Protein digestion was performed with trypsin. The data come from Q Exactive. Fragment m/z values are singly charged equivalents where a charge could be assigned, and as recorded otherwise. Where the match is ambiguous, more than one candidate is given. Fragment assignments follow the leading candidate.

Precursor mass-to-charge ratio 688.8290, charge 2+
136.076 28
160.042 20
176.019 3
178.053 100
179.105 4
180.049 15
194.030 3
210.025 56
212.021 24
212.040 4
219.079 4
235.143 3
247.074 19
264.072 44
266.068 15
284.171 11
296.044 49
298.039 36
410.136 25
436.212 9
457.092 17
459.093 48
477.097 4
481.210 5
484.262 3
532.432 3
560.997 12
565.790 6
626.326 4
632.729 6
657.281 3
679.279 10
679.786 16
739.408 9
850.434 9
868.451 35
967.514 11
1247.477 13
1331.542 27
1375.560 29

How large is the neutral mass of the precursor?
Using (m/z − 1.00728) × 2, the mass is 1375.643 Da.

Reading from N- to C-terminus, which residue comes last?
Lysine, i.e. K.

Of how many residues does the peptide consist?
The peptide has 11 residues.

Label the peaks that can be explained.
284.171 y2 +HK; 626.326 y5 +NID; 739.408 y6 +I; 868.451 y7 +E; 967.514 y8 +V; 484.262 y8(2+); 565.790 y9(2+) +Y; 247.074 b2 +MD; 410.136 b3 +Y; 850.434 y7-18; 219.079 a2; 136.076 immonium Y

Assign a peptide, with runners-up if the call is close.
MDYVEINIDHK, 0.99